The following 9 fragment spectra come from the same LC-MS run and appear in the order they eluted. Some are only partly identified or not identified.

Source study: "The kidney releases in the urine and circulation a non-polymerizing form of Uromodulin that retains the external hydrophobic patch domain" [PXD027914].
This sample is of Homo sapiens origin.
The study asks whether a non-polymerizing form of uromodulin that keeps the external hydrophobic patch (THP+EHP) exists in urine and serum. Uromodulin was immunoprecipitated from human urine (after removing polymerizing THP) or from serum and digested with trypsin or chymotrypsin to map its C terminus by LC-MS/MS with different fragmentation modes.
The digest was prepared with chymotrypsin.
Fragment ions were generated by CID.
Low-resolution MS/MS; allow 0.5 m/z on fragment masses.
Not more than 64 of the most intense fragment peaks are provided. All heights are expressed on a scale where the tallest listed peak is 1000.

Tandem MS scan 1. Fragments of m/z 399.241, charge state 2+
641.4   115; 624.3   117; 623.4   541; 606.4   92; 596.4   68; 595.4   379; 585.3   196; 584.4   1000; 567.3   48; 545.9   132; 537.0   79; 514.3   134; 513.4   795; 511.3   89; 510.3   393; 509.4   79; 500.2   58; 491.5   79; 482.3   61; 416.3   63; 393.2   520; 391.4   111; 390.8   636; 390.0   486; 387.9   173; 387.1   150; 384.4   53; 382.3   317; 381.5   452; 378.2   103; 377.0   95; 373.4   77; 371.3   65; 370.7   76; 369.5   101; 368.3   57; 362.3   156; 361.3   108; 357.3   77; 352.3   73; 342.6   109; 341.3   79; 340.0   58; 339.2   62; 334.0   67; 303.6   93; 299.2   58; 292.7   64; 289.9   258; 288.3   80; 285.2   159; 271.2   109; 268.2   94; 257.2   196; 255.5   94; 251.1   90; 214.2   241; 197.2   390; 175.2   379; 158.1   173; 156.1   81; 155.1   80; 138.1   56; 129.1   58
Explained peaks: [(175.2, "y1 +R"), (288.3, "y2 +L"), (416.3, "y3 +Q"), (513.4, "y4 +P"), (584.4, "y5 +A"), (292.7, "y5++"), (214.2, "b2 +GR"), (285.2, "b3 +A"), (510.3, "b5 +PQ"), (623.4, "b6 +L"), (271.2, "y2-NH3"), (567.3, "y5-NH3"), (197.2, "b2-NH3"), (268.2, "b3-NH3"), (606.4, "b6-NH3"), (257.2, "a3"), (482.3, "a5"), (390.0, "p-H2O++"), (511.3, "b5 iso1"), (514.3, "y4 iso1"), (585.3, "y5 iso1"), (624.3, "b6 iso1")]
Likeliest peptide: GRAPQLR (99%)
Modified residues: none
Theoretical neutral mass: 796.4668 Da
Cleavages seen: 5 of 6
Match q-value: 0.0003
From protein: Protein AMBP (AMBP, P02760)
Protein positions: 152-158
Measured neutral mass: 796.467 Da

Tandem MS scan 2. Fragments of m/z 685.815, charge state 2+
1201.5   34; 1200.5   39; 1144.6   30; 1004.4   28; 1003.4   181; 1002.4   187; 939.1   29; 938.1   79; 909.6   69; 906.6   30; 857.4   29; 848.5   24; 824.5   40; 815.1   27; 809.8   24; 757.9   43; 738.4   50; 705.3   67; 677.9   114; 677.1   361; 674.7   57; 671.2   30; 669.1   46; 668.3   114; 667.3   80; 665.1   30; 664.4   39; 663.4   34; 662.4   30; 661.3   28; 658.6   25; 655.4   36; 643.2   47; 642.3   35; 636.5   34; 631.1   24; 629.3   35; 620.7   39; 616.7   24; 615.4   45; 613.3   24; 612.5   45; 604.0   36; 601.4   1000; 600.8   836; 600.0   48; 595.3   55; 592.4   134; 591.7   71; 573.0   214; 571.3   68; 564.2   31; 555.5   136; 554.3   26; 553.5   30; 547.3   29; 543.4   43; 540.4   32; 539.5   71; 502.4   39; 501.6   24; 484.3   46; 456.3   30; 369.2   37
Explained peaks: [(547.3, "y4"), (661.3, "y5 +N"), (1002.4, "y8 +PED"), (1200.5, "y10 +PT"), (600.8, "y10++"), (369.2, "b4"), (595.3, "b6 +PE"), (824.5, "b8 +DN"), (677.1, "p-H2O++"), (1201.5, "y10 iso1")]
Likeliest peptide: GLPTPEDNLDHY (75%)
Measured neutral mass: 1369.615 Da

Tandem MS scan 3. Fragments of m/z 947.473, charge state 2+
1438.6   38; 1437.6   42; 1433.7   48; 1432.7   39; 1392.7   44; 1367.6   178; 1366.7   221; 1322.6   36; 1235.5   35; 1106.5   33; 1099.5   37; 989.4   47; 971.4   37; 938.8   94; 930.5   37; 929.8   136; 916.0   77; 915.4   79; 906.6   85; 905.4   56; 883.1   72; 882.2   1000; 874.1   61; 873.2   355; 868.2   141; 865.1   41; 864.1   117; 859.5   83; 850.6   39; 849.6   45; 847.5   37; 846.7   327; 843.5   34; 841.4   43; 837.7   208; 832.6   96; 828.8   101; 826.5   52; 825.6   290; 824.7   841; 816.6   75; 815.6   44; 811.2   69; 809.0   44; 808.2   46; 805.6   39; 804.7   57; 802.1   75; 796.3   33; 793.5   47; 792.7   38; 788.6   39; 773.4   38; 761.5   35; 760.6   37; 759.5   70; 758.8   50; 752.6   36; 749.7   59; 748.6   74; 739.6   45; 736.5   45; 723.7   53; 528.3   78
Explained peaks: [(1366.7, "y13"), (1437.6, "y14 +A"), (824.7, "y16++ +PL"), (528.3, "b5"), (1432.7, "b13"), (846.7, "b16++ +STA"), (882.2, "b17++ +A"), (873.2, "b17-H2O++"), (938.8, "p-H2O++"), (1367.6, "y13 iso1"), (1438.6, "y14 iso1")]
Likeliest peptide: VFPLAPC[Carbamidomethyl]SRSTSESTAAL (90%)
Modified residues: carbamidomethylation on C7
Theoretical neutral mass: 1892.9302 Da
Cleavages seen: 6 of 17
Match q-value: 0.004
Measured neutral mass: 1892.931 Da

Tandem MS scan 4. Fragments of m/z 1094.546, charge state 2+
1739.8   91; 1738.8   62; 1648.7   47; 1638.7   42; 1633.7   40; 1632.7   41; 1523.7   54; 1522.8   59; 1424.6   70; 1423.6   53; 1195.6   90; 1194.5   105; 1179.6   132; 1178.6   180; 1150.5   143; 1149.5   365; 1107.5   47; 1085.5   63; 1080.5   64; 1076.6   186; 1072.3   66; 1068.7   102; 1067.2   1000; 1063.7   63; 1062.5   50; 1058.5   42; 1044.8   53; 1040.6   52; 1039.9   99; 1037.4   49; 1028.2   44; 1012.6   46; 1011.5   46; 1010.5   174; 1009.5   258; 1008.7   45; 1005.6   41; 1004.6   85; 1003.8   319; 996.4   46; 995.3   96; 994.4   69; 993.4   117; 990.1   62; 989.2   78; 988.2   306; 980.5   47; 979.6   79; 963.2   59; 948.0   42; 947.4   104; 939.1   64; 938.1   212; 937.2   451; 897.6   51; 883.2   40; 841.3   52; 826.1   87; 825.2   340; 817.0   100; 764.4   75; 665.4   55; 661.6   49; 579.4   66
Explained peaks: [(579.4, "y4"), (841.3, "y6 +FD"), (1009.5, "y8 +PA"), (1080.5, "y9 +A"), (1194.5, "y10 +N"), (1423.6, "y12 +ND"), (1522.8, "y13 +V"), (1738.8, "y15 +TD"), (988.2, "y17++ +HV"), (665.4, "b6"), (764.4, "b7 +V"), (993.4, "b9 +ND"), (1107.5, "b10 +N"), (1178.6, "b11 +A"), (1003.8, "b18++"), (1062.5, "y9-H2O"), (994.4, "b9 iso1"), (1010.5, "y8 iso1"), (1179.6, "b11 iso1"), (1195.6, "y10 iso1"), (1523.7, "y13 iso1")]
Likeliest peptide: VLHVTDVNDNAPAFDRQLY isolated at M+1 (95%)
Modified residues: none
Theoretical neutral mass: 2186.0756 Da
Cleavages seen: 10 of 18
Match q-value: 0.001
From protein: Protocadherin-16 (DCHS1, Q96JQ0)
Protein positions: 459-477
Measured neutral mass: 2187.077 Da (M+1 peak)

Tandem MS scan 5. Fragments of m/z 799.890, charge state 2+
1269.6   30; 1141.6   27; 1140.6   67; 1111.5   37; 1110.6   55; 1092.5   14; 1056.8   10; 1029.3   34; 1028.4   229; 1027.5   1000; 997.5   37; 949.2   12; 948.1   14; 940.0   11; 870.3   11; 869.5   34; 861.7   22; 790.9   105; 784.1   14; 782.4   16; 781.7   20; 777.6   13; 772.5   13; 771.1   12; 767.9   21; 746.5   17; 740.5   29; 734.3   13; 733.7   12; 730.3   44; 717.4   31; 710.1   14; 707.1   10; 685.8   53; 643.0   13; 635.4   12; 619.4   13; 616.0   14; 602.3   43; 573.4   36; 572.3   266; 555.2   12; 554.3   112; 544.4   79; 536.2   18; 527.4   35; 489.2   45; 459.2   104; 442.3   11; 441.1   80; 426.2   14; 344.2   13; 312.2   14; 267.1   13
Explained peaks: [(489.2, "y4"), (602.3, "y5 +I"), (730.3, "y6 +Q"), (1027.5, "y9 +PEA"), (1140.6, "y10 +I"), (1269.6, "y11 +E"), (685.8, "y12++ +T"), (459.2, "b4"), (572.3, "b5 +I"), (869.5, "b8 +PEA"), (997.5, "b9 +Q"), (1110.6, "b10 +I"), (717.4, "b13++ +HEG"), (441.1, "b4-H2O"), (554.3, "b5-H2O"), (544.4, "a5"), (790.9, "p-H2O++"), (573.4, "b5 iso1"), (870.3, "b8 iso1"), (1028.4, "y9 iso1"), (1111.5, "b10 iso1"), (1141.6, "y10 iso1")]
Likeliest peptide: N[Deamidated]LTEIPEAQIHEGF (95%)
Modified residues: deamidation on N1
Theoretical neutral mass: 1597.7624 Da
Cleavages seen: 8 of 13
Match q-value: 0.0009
From protein: Alpha-1-antitrypsin (SERPINA1, P01009)
Protein positions: 107-120
Measured neutral mass: 1597.765 Da

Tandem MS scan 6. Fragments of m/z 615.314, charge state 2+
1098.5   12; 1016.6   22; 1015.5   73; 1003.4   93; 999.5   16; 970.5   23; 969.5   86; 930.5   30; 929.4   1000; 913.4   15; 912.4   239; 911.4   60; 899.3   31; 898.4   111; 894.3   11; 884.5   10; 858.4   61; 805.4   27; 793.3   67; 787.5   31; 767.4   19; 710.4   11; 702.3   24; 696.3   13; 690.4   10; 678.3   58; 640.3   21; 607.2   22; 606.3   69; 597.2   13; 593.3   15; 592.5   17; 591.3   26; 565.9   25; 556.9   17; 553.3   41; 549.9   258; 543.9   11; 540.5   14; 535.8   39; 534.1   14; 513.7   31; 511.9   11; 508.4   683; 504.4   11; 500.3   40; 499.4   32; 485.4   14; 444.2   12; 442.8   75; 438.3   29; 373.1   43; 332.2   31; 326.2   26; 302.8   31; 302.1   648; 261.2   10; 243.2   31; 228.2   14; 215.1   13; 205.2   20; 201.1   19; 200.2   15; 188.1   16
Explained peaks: [(332.2, "y3 +AEL"), (805.4, "y7"), (1015.5, "y9 +PL"), (508.4, "y9++"), (565.9, "y10++ +D"), (898.4, "b8"), (969.5, "b9 +A"), (549.9, "b10++ +E"), (243.2, "y2-H2O"), (787.5, "y7-H2O"), (678.3, "b6-H2O"), (606.3, "p-H2O++"), (899.3, "b8 iso1"), (970.5, "b9 iso1"), (1016.6, "y9 iso1")]
Likeliest peptide: VDPLDRAMAEL (99%)
Modified residues: none
Theoretical neutral mass: 1228.6122 Da
Cleavages seen: 6 of 10
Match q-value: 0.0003
From protein: Gelsolin (GSN, P06396)
Protein positions: 770-780
Measured neutral mass: 1228.613 Da

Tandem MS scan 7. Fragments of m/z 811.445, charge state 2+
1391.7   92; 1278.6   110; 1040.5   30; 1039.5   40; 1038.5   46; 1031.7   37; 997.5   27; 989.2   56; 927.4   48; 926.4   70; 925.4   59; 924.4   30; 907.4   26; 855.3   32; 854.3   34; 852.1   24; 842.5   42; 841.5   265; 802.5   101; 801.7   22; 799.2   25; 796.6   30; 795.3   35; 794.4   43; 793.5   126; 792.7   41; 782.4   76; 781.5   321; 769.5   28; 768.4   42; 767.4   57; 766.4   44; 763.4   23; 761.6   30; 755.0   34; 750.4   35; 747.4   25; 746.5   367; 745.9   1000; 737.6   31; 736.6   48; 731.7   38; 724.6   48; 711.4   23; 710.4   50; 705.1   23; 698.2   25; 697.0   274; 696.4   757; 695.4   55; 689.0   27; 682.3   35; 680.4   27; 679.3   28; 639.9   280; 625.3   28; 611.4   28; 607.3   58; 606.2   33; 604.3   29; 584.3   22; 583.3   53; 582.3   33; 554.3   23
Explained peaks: [(841.5, "y8"), (997.5, "y10 +GV"), (554.3, "b7"), (625.3, "b8 +A"), (682.3, "b9 +G"), (781.5, "b10 +V"), (1278.6, "b15"), (1391.7, "b16 +I"), (607.3, "b8-H2O"), (763.4, "b10-H2O"), (802.5, "p-H2O++"), (782.4, "b10 iso1"), (842.5, "y8 iso1")]
Likeliest peptide: SPGLAGAAGVPAEEAIVL (90%)
Modified residues: none
Theoretical neutral mass: 1620.8723 Da
Cleavages seen: 6 of 17
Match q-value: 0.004
From protein: FRAS1-related extracellular matrix protein 2 (FREM2, Q5SZK8)
Protein positions: 57-74
Measured neutral mass: 1620.875 Da

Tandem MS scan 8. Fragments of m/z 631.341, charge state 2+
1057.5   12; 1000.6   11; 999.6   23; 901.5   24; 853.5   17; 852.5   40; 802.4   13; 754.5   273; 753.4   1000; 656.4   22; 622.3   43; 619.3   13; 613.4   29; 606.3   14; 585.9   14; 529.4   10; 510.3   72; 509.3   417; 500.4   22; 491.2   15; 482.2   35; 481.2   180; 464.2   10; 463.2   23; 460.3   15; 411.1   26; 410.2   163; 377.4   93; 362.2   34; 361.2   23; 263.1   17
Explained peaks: [(361.2, "y2 +RW"), (460.3, "y3 +V"), (656.4, "y5 +PV"), (753.4, "y6 +P"), (377.4, "y6++"), (852.5, "y7 +V"), (999.6, "y8 +F"), (500.4, "y8++"), (263.1, "b2 +FD"), (410.2, "b3 +F"), (509.3, "b4 +V"), (606.3, "b5 +P"), (802.4, "b7 +PV"), (901.5, "b8 +V"), (491.2, "b4-H2O"), (481.2, "a4"), (622.3, "p-H2O++"), (411.1, "b3 iso1"), (510.3, "b4 iso1"), (754.5, "y6 iso1"), (853.5, "y7 iso1"), (1000.6, "y8 iso1")]
Likeliest peptide: FDFVPPVVRW (99%)
Modified residues: none
Theoretical neutral mass: 1260.6655 Da
Cleavages seen: 6 of 9
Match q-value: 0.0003
From protein: Complement C3 (C3, P01024)
Protein positions: 1246-1255
Measured neutral mass: 1260.667 Da

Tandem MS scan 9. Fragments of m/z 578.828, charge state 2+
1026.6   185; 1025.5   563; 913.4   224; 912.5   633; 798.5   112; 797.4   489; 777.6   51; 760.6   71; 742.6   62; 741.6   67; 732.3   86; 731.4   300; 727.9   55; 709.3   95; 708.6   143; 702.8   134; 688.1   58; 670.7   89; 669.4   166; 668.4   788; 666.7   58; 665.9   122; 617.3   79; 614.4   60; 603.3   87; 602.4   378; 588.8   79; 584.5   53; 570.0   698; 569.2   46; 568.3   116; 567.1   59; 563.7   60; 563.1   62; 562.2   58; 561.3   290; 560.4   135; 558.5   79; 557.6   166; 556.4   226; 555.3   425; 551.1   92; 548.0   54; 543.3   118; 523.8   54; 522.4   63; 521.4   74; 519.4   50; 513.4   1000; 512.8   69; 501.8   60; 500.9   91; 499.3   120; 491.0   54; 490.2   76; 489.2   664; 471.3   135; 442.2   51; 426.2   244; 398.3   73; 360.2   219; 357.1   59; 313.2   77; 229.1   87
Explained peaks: [(360.2, "y3 +DLL"), (489.2, "y4 +E"), (602.4, "y5 +L"), (731.4, "y6 +E"), (313.2, "b3 +IQA"), (426.2, "b4 +I"), (555.3, "b5 +E"), (668.4, "b6 +L"), (797.4, "b7 +E"), (912.5, "b8 +D"), (1025.5, "b9 +L"), (471.3, "y4-H2O"), (398.3, "a4"), (570.0, "p-H2O++"), (490.2, "y4 iso1"), (603.3, "y5 iso1"), (669.4, "b6 iso1"), (732.3, "y6 iso1"), (798.5, "b7 iso1"), (913.4, "b8 iso1"), (1026.6, "b9 iso1")]
Likeliest peptide: IQAIELEDLL (99%)
Modified residues: none
Theoretical neutral mass: 1155.6387 Da
Cleavages seen: 7 of 9
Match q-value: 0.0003
From protein: Biglycan (BGN, P21810)
Protein positions: 241-250
Measured neutral mass: 1155.641 Da